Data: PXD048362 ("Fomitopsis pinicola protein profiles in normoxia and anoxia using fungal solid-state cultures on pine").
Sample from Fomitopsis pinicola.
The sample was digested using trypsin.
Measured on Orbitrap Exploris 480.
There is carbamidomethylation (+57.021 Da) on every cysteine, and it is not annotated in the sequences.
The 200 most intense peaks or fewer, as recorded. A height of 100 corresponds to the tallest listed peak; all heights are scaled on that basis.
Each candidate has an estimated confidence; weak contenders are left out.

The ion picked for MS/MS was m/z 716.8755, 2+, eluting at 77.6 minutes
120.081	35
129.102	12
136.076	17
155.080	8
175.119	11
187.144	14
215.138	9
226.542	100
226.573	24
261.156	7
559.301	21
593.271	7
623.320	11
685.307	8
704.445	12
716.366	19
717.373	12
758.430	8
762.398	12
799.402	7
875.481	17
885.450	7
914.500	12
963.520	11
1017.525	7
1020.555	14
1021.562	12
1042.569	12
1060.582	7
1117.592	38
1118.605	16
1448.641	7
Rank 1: DSIPGGSDFVIIGR [90%]
Modified residues: none
Theoretical neutral mass: 1431.7358 Da
Matched intensity: 33%
Observed mass: 1431.736 Da
Peak annotations: 1117.59 y(11); 120.08 imm. F; 559.30 y(11)++; 1118.61 y(11) 13C; 1020.56 y(10); 1021.56 y(10) 13C; 704.45 y(6); 175.12 y(1); 963.52 y(9)